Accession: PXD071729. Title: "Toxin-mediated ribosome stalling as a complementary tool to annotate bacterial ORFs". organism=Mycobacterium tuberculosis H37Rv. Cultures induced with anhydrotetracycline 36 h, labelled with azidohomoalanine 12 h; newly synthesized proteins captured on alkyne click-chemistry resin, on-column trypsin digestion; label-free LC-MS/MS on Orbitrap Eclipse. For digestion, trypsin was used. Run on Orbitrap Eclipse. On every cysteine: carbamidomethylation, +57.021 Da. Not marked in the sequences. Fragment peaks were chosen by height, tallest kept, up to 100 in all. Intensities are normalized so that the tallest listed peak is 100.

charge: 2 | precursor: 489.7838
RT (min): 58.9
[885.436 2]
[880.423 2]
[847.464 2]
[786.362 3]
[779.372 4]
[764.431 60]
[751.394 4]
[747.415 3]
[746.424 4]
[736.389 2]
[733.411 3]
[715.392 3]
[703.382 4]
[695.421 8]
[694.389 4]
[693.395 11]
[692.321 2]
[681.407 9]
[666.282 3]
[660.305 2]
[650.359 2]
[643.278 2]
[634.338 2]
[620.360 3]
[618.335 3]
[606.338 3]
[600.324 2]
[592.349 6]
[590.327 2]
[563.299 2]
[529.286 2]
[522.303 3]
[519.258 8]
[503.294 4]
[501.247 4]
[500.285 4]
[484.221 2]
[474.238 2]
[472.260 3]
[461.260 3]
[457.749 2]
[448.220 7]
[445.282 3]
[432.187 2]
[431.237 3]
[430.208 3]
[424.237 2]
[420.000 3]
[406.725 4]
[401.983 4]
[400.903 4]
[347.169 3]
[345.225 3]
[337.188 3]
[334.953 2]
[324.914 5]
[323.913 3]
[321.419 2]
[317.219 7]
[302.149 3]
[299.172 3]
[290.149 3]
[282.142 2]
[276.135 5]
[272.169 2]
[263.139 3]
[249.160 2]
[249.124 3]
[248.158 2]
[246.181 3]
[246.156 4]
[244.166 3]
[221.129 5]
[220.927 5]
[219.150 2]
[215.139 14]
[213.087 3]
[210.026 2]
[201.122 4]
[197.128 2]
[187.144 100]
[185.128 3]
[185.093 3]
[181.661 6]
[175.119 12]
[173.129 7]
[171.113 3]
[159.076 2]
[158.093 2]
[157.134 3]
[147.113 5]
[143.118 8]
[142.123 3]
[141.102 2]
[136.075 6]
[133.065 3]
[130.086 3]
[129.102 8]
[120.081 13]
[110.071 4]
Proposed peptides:
1) TIATFQAVK (prob. 0.99)
Modifications: none; Molecular formula: C45H75N11O13; Mass error: -1.6 ppm; Explained intensity: 52%; Bond coverage: 7 of 8; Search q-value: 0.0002; Protein match: Probable acyl-CoA dehydrogenase FadE22 (fadE22, I6X654); Taxon: Mycobacterium tuberculosis
Explained peaks: F immonium = 120.081, y1-18 = 129.102, y1-17 = 130.086, internal-AV-28 = 143.118, y1 = 147.113, internal-IA-28 = 157.134, internal-AV = 171.113, internal-IA = 185.128, a2 = 187.144, b2-18 = 197.128, b2 = 215.139, internal-TF-28 = 221.129, y2 = 246.181, internal-TF = 249.124, internal-FQ = 276.135, internal-QAV = 299.172, y3 = 317.219, y4 = 445.282, internal-ATFQ = 448.220, y5 = 592.349, y6 = 693.395, y7-18 = 746.424, y7-17 = 747.415, y7 = 764.431